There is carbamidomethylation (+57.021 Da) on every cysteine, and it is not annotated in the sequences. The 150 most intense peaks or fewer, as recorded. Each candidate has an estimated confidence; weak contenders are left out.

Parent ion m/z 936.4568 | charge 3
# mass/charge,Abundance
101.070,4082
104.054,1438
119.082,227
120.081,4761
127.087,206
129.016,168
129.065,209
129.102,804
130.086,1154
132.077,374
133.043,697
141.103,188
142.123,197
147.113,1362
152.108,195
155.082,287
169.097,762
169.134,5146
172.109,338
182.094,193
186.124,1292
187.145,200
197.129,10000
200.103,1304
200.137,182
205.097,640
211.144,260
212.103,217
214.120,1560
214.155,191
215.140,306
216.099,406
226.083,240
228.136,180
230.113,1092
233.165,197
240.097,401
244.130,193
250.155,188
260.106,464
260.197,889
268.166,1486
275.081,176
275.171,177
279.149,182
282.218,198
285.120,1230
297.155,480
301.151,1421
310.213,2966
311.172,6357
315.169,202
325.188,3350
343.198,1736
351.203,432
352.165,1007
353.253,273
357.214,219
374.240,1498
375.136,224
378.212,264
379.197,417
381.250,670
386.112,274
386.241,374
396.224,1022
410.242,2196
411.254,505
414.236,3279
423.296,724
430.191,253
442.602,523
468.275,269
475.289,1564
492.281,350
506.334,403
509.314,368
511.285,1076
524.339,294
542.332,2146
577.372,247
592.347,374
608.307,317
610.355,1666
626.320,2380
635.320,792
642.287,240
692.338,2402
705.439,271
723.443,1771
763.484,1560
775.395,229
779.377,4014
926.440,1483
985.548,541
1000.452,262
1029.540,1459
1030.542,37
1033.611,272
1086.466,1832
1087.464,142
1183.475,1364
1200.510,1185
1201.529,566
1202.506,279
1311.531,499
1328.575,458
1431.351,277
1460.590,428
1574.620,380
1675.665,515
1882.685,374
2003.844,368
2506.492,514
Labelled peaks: 101.07 imm Q | 104.05 imm M | 120.08 imm F | 129.10 y1-H2O | 130.09 y1-NH3 | 133.04 imm C(cam) | 141.10 AP-CO internal | 147.11 y1 | 169.10 AP internal | 172.11 QA-CO internal | 186.12 VN-CO internal | 187.15 a2 | 197.13 b2-H2O | 200.10 QA internal | 211.14 IP internal | 212.10 TQ-H2O internal | 214.12 VN internal | 215.14 b2 | 216.10 TN internal | 228.14 NL internal | 230.11 TQ internal | 260.11 MQ internal | 260.20 y2 | 268.17 APV internal | 275.08 NC internal | 297.16 QAP internal | 301.15 TQA internal | 310.21 PVI internal | 311.17 PVN internal | 315.17 NVT internal | 325.19 b3-H2O | 343.20 b3 | 357.21 y3-NH3 | 374.24 y3 | 375.14 DMQ internal | 381.25 APVI internal | 386.24 a4 | 396.22 b4-H2O | 410.24 PVNV internal | 414.24 b4 | 430.19 NVTD internal | 475.29 y4 | 506.33 PVIPV internal | 511.29 b5 | 592.35 b6-H2O | 610.36 b6 | 626.32 PVNVTD internal | 635.32 y5 | 692.34 y6 | 705.44 b7-H2O | 723.44 b7 | 779.38 y7 | 926.44 y8 | 1033.61 b10 | 1086.47 y9 | 1087.46 y9 isotope | 1183.48 y10-NH3 | 1200.51 y10 | 1311.53 y11-NH3 | 1328.58 y11 | 1574.62 y13 | 1675.67 y14
Assignment: LTQAPVIPVNVTDMQNCFSGCTNLK (confidence 0.99)
Mods: only the fixed ones
Precursor error: +1.2 ppm
Explained intensity: 76%
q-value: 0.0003
Source protein: Leucine rich repeat-containing protein (HMPREF9195_00180, A0AA87TG20)
Position in protein: 216-240
Neutral mass: 2806.349 Da
Order not shown by the fragments: L1-T2, P8-N10, D13-M14

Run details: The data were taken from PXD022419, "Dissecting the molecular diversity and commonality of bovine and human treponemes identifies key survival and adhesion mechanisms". Sample details: material: cell pellet. Digestion was done with trypsin. Source instrument: Q Exactive.